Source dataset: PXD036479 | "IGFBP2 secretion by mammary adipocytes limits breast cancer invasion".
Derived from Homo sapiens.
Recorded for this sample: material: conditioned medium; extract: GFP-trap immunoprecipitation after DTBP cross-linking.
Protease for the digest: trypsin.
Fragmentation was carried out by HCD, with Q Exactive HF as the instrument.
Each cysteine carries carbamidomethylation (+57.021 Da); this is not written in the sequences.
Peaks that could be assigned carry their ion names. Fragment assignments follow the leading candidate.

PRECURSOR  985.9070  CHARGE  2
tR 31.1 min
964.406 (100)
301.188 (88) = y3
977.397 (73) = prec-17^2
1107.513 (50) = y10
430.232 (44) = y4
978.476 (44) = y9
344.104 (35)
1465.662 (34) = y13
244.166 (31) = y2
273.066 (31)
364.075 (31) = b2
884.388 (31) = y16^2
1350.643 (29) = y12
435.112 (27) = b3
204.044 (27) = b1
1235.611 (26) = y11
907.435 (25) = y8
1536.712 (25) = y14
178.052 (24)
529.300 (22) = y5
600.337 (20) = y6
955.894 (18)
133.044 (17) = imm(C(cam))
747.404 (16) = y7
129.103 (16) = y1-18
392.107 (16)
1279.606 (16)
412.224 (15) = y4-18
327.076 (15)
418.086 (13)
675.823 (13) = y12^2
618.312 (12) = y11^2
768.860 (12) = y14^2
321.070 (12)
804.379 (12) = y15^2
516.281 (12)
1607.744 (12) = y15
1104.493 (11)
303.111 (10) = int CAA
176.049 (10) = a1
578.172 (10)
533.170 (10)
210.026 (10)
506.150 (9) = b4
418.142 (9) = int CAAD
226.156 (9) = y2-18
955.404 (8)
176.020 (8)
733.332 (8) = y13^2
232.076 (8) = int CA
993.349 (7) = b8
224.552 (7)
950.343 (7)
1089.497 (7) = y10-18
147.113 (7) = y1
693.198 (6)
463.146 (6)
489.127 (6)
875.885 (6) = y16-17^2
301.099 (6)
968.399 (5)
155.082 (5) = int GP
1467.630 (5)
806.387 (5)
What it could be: {"(+43.01)-CCAADDKEACFAVEGPK": 0.90}
Mods: carbamylation on the N-terminus; Intensity explained: 68%; Cleavages seen: 16 of 16; Protein: Albumin (ALB, P02769); Measured neutral mass: 1969.799 Da; Order not shown by the fragments: none